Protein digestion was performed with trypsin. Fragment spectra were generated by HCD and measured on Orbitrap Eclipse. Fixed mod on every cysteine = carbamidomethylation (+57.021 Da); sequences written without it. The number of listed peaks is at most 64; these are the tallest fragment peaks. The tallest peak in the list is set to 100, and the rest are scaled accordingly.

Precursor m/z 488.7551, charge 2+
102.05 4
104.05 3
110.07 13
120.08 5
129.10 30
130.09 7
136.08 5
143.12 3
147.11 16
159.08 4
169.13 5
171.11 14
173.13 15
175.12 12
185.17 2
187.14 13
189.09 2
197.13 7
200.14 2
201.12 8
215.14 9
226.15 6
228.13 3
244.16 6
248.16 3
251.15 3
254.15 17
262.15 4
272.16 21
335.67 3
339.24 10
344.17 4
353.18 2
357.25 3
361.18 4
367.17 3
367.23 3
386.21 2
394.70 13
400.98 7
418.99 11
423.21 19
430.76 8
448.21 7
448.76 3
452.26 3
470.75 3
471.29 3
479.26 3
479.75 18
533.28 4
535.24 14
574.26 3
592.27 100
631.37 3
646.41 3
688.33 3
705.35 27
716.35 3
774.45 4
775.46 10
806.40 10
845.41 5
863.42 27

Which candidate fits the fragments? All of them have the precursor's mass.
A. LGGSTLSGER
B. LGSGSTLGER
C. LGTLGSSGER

Result: C, LGTLGSSGER.

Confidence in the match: 99%
Matched peaks: y(1) = 175.12; y(3) = 361.18; y(4) = 448.21; y(5) = 535.24; y(6) = 592.27; y(7) = 705.35; y(7)^2 = 353.18; y(8) = 806.40; y(9) = 863.42; b(2) = 171.11; b(3) = 272.16; y(6)-18 = 574.26; y(7)-17 = 688.33; y(7)-18^2 = 344.17; y(8)-18^2 = 394.70; y(9)-18 = 845.41; y(9)-18^2 = 423.21; b(3)-18 = 254.15; b(4)-18 = 367.23; a(2) = 143.12; a(3) = 244.16; prec-18^2 = 479.75; internal GT = 159.08; internal TL-28 = 187.14; internal TL-18 = 197.13; internal TL = 215.14; immonium E = 102.05